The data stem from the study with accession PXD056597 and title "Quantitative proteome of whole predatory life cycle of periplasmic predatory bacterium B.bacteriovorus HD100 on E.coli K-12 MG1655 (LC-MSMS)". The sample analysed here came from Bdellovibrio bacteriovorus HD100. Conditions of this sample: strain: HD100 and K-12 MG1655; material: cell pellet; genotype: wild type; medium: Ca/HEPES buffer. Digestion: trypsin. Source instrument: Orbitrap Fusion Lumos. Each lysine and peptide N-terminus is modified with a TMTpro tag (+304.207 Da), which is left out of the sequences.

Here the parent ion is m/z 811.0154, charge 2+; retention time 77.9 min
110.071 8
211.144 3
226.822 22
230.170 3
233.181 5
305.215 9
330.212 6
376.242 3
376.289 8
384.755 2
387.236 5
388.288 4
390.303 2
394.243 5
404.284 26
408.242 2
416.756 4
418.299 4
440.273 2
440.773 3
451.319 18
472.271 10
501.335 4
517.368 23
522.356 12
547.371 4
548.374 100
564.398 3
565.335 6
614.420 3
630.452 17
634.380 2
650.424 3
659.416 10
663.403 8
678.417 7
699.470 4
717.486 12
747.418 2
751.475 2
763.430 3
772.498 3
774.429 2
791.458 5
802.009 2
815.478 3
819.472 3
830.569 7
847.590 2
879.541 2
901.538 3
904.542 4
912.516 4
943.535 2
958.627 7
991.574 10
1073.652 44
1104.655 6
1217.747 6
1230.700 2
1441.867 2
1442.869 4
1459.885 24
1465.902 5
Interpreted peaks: 305.215 [tag ion] | 376.289 [a1] | 404.284 [b1] | 451.319 [y1] | 517.368 [b2] | 548.374 [y2] | 630.452 [b3] | 663.403 [y3] | 699.470 [b4-H2O] | 717.486 [b4] | 774.429 [y4-NH3] | 791.458 [y4] | 802.009 [precursor-H2O^2] | 830.569 [b5] | 904.542 [y5] | 958.627 [b6] | 991.574 [y6] | 1073.652 [b7] | 1104.655 [y7] | 1217.747 [y8]
Best hit: VLLSLQDPK
Match confidence: 99%
Formula: C62[13C]14H131N13[15N]4O20; Precursor error: +3.4 ppm; Matched intensity: 59%; Cleavages seen: 8 of 8; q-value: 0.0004; Neutral mass: 1620.016 Da
Probably co-isolated: IM(ox)IHQPLLSGGGLSGQVTDIEIHAK (4+, m/z 810.46): 522.356 [y2] | 565.335 [b2] | 659.416 [y3] | 678.417 [b3] | 772.498 [y4] | 815.478 [b4] | 901.538 [y5] | 943.535 [b5] | 1230.700 [y8]